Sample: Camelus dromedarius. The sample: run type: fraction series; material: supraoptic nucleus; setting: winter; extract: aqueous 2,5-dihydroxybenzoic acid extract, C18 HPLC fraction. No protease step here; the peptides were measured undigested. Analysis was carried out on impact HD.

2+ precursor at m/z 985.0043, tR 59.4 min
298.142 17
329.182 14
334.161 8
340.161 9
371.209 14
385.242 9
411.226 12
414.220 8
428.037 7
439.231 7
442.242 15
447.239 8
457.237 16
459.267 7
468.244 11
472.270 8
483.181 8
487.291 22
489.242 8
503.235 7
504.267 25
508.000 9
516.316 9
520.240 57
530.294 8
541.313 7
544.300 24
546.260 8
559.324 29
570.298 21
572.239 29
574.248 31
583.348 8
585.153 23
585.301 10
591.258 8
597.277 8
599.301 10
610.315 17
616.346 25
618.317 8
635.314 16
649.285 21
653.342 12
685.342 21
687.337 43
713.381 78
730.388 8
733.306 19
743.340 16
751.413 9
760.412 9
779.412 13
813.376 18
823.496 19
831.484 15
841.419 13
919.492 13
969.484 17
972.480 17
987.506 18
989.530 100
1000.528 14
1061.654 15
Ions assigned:
334.161,y3 +SDL
447.239,y4 +L
504.267,y5 +G
1000.528,y10
329.182,b3 +SLQ
457.237,b4 +Q
585.301,b5 +Q
841.419,b7 +QQ
969.484,b8 +Q
439.231,b4-H2O
Sequences that fit:
1) SLQQQQQQPQGTLGLSDL	0.90
PTMs: none
Theoretical neutral mass: 1967.9912 Da
Precursor mass error: +1.4 ppm
Explained intensity: 12%
Protein: Ubiquitin carboxyl-terminal hydrolase (Cadr_000024849, A0A5N4CNN0)
Residues the ladder does not order: S1-Q3, P9-L13, S16-L18